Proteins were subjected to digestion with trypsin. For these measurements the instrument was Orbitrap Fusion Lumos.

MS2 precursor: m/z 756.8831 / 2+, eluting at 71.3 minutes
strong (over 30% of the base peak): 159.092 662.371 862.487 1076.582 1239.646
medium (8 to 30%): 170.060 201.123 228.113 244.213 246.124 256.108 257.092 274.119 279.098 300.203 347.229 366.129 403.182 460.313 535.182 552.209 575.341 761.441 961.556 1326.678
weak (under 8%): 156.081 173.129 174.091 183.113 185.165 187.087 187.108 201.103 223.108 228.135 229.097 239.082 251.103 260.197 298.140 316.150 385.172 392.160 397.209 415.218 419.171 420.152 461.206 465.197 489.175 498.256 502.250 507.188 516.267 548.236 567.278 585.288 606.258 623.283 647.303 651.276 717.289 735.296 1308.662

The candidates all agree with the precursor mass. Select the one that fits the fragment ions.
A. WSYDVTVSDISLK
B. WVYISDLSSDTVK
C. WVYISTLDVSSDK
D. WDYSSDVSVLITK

Result: A, WSYDVTVSDISLK.

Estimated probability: 99%
Annotation: 159.092 = W immonium, 173.129 = int VT-CO, 183.113 = int VT-H2O, 187.108 = int VS, 201.123 = int VT, 223.108 = int SY-CO, 246.124 = a2, 251.103 = int SY, 256.108 = b2-H2O, 260.197 = y2, 274.119 = b2, 279.098 = int YD, 298.140 = int DVT-H2O, 316.150 = int DVT, 347.229 = y3, 366.129 = int SYD, 403.182 = int TVSD, 415.218 = int DVTV, 419.171 = b3-H2O, 460.313 = y4, 465.197 = int SYDV, 552.209 = b4, 575.341 = y5, 623.283 = a5, 651.276 = b5, 662.371 = y6, 761.441 = y7, 862.487 = y8, 961.556 = y9, 1076.582 = y10, 1239.646 = y11, 1308.662 = y12-H2O, 1326.678 = y12